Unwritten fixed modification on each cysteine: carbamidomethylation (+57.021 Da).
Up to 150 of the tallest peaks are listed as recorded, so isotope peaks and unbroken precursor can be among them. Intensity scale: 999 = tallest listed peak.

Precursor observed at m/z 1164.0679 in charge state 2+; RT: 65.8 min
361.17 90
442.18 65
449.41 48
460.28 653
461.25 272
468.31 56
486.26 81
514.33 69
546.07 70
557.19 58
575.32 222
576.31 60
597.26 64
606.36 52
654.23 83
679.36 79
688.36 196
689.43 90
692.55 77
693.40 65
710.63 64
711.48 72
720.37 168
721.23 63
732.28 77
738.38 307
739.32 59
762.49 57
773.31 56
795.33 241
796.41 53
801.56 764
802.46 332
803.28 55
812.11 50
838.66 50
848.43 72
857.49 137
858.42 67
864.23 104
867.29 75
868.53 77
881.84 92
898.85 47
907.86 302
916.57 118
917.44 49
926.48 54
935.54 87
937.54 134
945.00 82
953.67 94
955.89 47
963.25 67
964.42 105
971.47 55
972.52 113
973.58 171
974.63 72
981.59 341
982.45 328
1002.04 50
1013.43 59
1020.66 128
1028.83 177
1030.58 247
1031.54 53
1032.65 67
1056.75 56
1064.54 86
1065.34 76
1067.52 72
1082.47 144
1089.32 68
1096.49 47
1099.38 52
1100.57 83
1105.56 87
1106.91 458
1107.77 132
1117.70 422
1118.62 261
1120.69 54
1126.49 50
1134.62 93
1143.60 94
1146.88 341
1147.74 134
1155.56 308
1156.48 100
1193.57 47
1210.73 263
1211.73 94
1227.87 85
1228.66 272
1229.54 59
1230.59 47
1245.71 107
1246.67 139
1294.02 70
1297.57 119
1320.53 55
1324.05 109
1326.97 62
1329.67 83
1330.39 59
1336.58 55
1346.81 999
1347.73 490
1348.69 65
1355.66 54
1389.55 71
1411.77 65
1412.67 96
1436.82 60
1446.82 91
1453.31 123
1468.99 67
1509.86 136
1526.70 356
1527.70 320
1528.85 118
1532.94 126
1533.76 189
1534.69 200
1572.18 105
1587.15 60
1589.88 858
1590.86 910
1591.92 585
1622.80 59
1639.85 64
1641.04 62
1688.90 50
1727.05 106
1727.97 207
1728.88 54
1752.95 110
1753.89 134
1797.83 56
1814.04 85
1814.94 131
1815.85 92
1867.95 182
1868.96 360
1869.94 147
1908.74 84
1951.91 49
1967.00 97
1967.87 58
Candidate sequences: {"DGVLESHGWTQSGGDLLDVVSR": "99%"}
Mods: none; Precursor mass error: +1.0 ppm; Explained intensity: 60%; Cleavages seen: 17 of 21; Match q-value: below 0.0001; Protein match: 1-(5-phosphoribosyl)-5-[(5-phosphoribosylamino)methylideneamino] imidazole-4-carboxamide isomerase (hisA, U1FEH9); Measured neutral mass: 2326.121 Da
Annotated peaks: y3 at 361.17, y4 at 460.28, y5 at 575.32, y6 at 688.36, y7 at 801.56, y8 at 916.57, y9 at 973.58, y10 at 1030.58, y11 at 1117.70, y12 at 1245.71, y13 at 1346.81, y14 at 1532.94, y15 at 1589.88, y16 at 1727.05, y16++ at 864.23, y17 at 1814.04, y17++ at 907.86, y19++ at 1028.83, y21++ at 1106.91, b5 at 514.33, b7 at 738.38, b9 at 981.59, b10 at 1082.47, b11 at 1210.73, b12 at 1297.57, b14 at 1411.77, b15 at 1526.70, b16 at 1639.85, b17 at 1752.95, b18 at 1867.95, b19 at 1967.00, y12-NH3 at 1228.66, b7-H2O at 720.37, b10-H2O at 1064.54, b11-NH3 at 1193.57, b13-H2O at 1336.58, b16-NH3 at 1622.80, a5 at 486.26, b8 or y15++ at 795.33, precursor-H2O++ at 1155.56, y4 isotope at 461.25, y5 isotope at 576.31, y6 isotope at 689.43, b7-H2O isotope at 721.23, b7 isotope at 739.32, y7 isotope at 802.46, y8 isotope at 917.44, y9 isotope at 974.63, y10 isotope at 1031.54, y11 isotope at 1118.62, b11 isotope at 1211.73, y12-NH3 isotope at 1229.54, y13 isotope at 1347.73, b15 isotope at 1527.70, y15 isotope at 1590.86, b16 isotope at 1641.04, b17 isotope at 1753.89, b19 isotope at 1967.87

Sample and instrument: Species of origin: Cutibacterium granulosum DSM 20700. Digestion: trypsin. Fragmentation was carried out by CID, with Orbitrap Fusion Lumos as the instrument. Fragment m/z values are accurate only to about 0.5.